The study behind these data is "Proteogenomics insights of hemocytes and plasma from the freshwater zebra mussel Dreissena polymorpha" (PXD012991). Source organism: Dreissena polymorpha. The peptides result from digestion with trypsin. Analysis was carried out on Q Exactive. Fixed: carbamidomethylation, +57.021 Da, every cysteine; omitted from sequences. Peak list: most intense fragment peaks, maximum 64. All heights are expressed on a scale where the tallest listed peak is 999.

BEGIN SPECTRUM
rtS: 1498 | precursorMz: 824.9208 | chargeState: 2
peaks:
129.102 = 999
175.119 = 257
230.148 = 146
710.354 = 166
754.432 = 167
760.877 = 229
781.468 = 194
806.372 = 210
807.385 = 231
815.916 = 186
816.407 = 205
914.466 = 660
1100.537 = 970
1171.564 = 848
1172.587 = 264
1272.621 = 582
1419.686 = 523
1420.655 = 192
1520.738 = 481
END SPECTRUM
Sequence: KTFTAWCNSHLRK
Conf.: secure
Modified residues: only the fixed ones
Theoretical neutral mass: 1647.8304 Da
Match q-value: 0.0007
Neutral mass: 1647.827 Da
Peak assignments:
y1-18 129.102
y8 1100.537
y9 1171.564
y7 914.466
y10 1272.621
y11 1419.686
y12 1520.738
y12^2 760.877
p-17^2 816.407
p-18^2 815.916
y6 754.432
y11^2 710.354
b2 230.148